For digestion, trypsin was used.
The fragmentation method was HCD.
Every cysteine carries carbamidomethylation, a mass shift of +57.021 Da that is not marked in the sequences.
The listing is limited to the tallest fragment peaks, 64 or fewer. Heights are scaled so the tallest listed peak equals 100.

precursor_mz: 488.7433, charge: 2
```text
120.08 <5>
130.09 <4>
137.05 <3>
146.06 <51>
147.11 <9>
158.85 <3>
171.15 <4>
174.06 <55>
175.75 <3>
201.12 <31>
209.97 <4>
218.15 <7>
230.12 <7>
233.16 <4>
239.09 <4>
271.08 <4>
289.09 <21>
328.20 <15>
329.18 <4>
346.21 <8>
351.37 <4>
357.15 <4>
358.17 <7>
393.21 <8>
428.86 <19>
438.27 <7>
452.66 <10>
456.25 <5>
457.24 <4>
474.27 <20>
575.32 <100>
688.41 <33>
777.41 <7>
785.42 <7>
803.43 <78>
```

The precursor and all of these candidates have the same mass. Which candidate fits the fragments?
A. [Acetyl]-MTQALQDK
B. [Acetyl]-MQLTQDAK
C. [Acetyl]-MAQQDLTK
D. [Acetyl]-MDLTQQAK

The peptide is [Acetyl]-MDLTQQAK (D). Matched b and y ions: 3 for A, 4 for B, 3 for C and 9 for D.

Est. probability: 0.99
What each peak is: y1-NH3 130.09; a1 146.06; y1 147.11; b1 174.06; y2-NH3 201.12; y2 218.15; internal TQ 230.12; b2-H2O 271.08; b2 289.09; y3-H2O 328.20; y3-NH3 329.18; y3 346.21; internal TQQ 358.17; y7-H2O++ 393.21; y4-NH3 457.24; y4 474.27; y5 575.32; y6 688.41; y7-H2O 785.42; y7 803.43